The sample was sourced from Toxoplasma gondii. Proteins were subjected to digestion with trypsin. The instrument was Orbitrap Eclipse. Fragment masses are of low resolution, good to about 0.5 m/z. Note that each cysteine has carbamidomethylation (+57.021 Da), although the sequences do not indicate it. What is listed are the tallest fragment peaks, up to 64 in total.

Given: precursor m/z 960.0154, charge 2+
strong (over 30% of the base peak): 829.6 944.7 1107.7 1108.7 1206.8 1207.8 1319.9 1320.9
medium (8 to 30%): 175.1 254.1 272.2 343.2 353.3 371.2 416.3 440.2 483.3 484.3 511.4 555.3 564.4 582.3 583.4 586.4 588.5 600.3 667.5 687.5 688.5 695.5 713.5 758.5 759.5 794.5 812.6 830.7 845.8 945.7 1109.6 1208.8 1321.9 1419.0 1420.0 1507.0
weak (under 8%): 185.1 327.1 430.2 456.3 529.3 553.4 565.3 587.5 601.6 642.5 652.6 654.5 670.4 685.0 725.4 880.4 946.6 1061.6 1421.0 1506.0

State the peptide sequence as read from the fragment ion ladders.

From precursor m/z 960.0154 and charge 2+, the neutral mass comes to 1918.016 Da.

Stepping through the y ions from the C-terminus, beginning from water plus a proton (19.018):
y1 175.1: +156.1 = R
y3 416.3: +241.2 = a gap, perhaps K/Q + L/I
y4 529.3: +113.0 = L/I
y5 586.4: +57.1 = G
y6 687.5: +101.1 = T
y7 758.5: +71.0 = A
y8 829.6: +71.1 = A
y9 944.7: +115.1 = D
y10 1107.7: +163.0 = Y
y11 1206.8: +99.1 = V
y12 1319.9: +113.1 = L/I
y13 1419.0: +99.1 = V
y14 1506.0: +87.0 = S
Delta (MH+ - last y): 413.0 = an unresolved gap

Take a proton (1.007) as the start and read the b series from the N-terminus:
b(n) 327.1: +326.1 = a gap consistent with Y + Y
b(n) 600.3: +273.2 = a gap, perhaps C(+57.02) + L/I, or S + W
b(n) 713.5: +113.2 = L/I
b(n) 812.6: +99.1 = V

The complement of y 1506.0 lies 86.9 from b 327.1: S

That gives <326.1>SSVLVYDAATGL<241.2>R; these steps do not settle the rest. I and L are not distinguished.

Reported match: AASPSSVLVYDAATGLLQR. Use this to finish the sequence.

- AASP: calculated 326.159, observed 326.1
- LQ: calculated 241.143, observed 241.2
Its calculated mass is 1918.016 Da, and the precursor gives 1918.016.

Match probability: 99%
Interpreted peaks: y_1 (175.1) | b_4 (327.1) | y_3 (416.3) | b_6-H2O (483.3) | b_6-NH3 (484.3) | y_4-H2O (511.4) | y_4 (529.3) | b_7-H2O (582.3) | y_5 (586.4) | y_5 M+1 (587.5) | b_7 (600.3) | y_6-NH3 (670.4) | y_6 (687.5) | b_8-H2O (695.5) | b_8 (713.5) | y_7 (758.5) | b_9-H2O (794.5) | b_9 (812.6) | y_8 (829.6) | y_8 M+1 (830.7) | y_16²⁺ (845.8) | y_9 (944.7) | y_9 M+1 (945.7) | y_10 (1107.7) | y_10 M+1 (1108.7) | y_11 (1206.8) | y_11 M+1 (1207.8) | y_12 (1319.9) | y_12 M+1 (1320.9) | y_13 (1419.0) | y_13 M+1 (1420.0) | y_14 (1506.0)